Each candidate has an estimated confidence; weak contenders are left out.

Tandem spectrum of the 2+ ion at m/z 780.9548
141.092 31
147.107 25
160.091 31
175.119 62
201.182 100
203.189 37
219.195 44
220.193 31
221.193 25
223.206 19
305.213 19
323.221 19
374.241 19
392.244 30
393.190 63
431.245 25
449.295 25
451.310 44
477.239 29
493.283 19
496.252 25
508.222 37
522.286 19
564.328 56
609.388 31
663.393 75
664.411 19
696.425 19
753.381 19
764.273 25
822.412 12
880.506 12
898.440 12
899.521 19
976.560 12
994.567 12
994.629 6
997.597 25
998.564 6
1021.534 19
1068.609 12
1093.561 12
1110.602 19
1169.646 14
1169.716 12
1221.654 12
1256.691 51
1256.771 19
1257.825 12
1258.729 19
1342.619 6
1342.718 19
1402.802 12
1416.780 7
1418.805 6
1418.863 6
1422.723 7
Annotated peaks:
m/z 451.310: y1 +K(+304.21)
m/z 609.388: y3 +SA
m/z 696.425: y4 +S
m/z 997.597: y7 +VTT
m/z 1068.609: y8 +A
m/z 1169.646: y9 +T
m/z 392.244: b1 +(+304.21)-S
m/z 493.283: b2 +T
m/z 564.328: b3 +A
m/z 663.393: b4 +V
m/z 1110.602: b9
m/z 880.506: y6-H2O
m/z 1021.534: b8-H2O
m/z 305.213: whole tag
Plausible peptides:
1. (+304.21)-STAVTTSSAK(+304.21) [almost certain, 99%]
Modifications: an iTRAQ 8-plex tag on the N-terminus and an iTRAQ 8-plex tag on K10 | Molecular formula: C52[13C]14H117N17[15N]2O23 | Calculated mass: 1559.8980 Da | Precursor mass error: -1.9 ppm | Matched intensity: 28% | Backbone bonds with an ion: 7 of 9 | Measured neutral mass: 1559.895 Da

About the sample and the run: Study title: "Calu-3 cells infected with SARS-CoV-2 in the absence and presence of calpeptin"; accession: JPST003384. The sample material stems from Homo sapiens. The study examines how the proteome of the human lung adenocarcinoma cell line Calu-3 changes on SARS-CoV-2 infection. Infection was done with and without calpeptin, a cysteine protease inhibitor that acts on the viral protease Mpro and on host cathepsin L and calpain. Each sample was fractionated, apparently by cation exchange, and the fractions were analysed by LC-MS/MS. Sample details: strain: Calu-3; material: cells. Protein cleavage by trypsin. Acquisition instrument: TripleTOF 5600.